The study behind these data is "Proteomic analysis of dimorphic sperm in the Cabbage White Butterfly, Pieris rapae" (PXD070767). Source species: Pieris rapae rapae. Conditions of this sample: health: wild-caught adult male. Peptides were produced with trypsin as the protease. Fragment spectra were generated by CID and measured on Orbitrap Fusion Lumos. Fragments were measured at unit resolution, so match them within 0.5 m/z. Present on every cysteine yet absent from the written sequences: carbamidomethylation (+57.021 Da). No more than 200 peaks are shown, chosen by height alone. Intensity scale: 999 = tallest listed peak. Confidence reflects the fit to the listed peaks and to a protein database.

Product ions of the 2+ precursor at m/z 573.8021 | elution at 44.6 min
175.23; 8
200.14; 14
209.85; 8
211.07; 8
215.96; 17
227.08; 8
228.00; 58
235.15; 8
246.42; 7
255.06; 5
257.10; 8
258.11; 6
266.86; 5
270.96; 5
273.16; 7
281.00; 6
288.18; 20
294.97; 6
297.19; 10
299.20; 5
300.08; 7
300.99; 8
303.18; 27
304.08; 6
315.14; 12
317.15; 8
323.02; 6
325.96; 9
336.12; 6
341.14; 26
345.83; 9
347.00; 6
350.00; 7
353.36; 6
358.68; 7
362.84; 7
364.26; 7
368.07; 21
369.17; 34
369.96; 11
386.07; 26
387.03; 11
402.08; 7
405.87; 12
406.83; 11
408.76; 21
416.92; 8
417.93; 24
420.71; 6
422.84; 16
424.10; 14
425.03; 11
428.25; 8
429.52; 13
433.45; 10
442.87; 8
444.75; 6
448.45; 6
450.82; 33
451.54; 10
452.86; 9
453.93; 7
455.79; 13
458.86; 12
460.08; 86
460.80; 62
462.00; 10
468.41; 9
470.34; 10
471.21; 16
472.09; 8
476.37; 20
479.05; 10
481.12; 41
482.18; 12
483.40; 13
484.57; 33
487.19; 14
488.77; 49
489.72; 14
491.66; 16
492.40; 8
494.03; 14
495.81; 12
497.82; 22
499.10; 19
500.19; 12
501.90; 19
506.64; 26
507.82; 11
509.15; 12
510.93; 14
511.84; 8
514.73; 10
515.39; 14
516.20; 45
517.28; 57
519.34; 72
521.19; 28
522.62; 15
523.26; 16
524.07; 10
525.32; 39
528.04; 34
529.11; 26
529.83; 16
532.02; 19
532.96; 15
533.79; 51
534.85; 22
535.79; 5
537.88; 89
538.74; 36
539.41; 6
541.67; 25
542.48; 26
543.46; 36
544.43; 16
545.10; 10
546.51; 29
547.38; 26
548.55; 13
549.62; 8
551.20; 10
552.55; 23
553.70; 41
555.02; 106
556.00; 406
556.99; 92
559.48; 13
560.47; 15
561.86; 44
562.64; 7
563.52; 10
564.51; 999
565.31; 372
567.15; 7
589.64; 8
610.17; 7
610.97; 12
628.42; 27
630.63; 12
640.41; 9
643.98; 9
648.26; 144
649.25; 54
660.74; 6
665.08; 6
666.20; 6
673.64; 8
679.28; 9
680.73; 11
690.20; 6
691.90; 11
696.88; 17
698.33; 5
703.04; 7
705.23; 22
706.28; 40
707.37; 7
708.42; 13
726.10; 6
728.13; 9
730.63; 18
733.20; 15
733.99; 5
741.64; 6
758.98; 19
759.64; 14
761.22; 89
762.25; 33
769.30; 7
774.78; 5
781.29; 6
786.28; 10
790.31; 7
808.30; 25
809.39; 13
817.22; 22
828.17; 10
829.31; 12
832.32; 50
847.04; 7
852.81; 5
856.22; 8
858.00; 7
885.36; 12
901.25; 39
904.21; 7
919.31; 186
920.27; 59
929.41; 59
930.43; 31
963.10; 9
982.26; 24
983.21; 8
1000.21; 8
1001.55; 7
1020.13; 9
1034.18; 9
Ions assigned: 564.51 (p-H2O++), 919.31 (y9), 648.26 (y6), 761.22 (y7), 460.08 (y9++), 920.27 (y9 isotope), 649.25 (y6 isotope), 832.32 (y8), 481.12 (b5-H2O), 369.17 (b4-NH3), 762.25 (y7 isotope), 628.42 (b6), 386.07 (b4), 368.07 (b4-H2O), 482.18 (b5-H2O isotope)
ID: LNSALESDAVK, 0.98
PTMs: none
Calculated mass: 1145.5928 Da
Precursor error: -2.8 ppm
Matched intensity: 33%
Bond coverage: 5 of 10
Protein: Serpin domain-containing protein (PIBRA_LOCUS3394, A0A9P0T8E6)